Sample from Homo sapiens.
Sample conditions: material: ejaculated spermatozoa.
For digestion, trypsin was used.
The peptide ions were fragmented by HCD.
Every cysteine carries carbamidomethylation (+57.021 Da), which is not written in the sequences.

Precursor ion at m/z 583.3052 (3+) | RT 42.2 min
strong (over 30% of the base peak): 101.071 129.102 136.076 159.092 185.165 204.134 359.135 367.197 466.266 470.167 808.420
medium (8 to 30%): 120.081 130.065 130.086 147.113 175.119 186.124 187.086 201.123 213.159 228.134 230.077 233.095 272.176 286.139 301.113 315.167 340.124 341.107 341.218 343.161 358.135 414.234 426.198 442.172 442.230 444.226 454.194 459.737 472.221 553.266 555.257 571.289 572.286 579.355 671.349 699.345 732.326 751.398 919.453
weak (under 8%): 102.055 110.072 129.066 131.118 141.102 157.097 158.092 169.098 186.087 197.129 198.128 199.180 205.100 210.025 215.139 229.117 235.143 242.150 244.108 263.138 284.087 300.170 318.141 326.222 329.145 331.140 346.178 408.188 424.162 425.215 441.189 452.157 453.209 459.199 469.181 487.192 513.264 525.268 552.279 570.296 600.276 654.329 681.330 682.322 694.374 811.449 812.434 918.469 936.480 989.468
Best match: IVQN[Deamidated]GWIQGGDIVYGK - almost certain
Formula: C80H122N20O24
Theoretical neutral mass: 1746.8941 Da
Intensity explained: 61%
Bond coverage: 13 of 15
From protein: Probable inactive peptidyl-prolyl cis-trans isomerase-like 6 (PPIL6, Q8IXY8)
Order not shown by the fragments: I1-V2, N4-G5
Peak annotations: y3 at 367.20; a2 at 185.17; y2 at 204.13; imm(W) at 159.09; imm(Q) at 101.07; y8 at 808.42; y4 at 466.27; y1-H2O at 129.10; int(N[Deamidated]GW) at 359.14; imm(Y) at 136.08; b2 at 213.16; y1 at 147.11; int(VQN[Deamidated]) at 343.16; y9-NH3 at 919.45; int(N[Deamidated]GWI) at 472.22; y1-NH3 at 130.09; b6 at 699.35; int(GGD) at 230.08; y9-H2O²⁺ at 459.74; y5 at 579.36; int(DI-CO) at 201.12; a6 at 671.35; b3 at 341.22; y2-H2O at 186.12; int(QN[Deamidated]G) at 301.11; int(WI-CO) at 272.18; int(GDI) at 286.14; int(VQ) at 228.13; y7 at 751.40; int(QGGD) at 358.14; int(IQ) at 242.15; int(QN[Deamidated]GW) at 487.19; b5 at 513.26; y9 at 936.48; b6-H2O at 681.33; int(DI) at 229.12; y6 at 694.37; y9-H2O at 918.47; int(VY) at 263.14; b7 at 812.43; int(VY-CO) at 235.14; b6-NH3 at 682.32; int(QG-CO) at 158.09; int(QG) at 186.09; int(GW) at 244.11; int(WI) at 300.17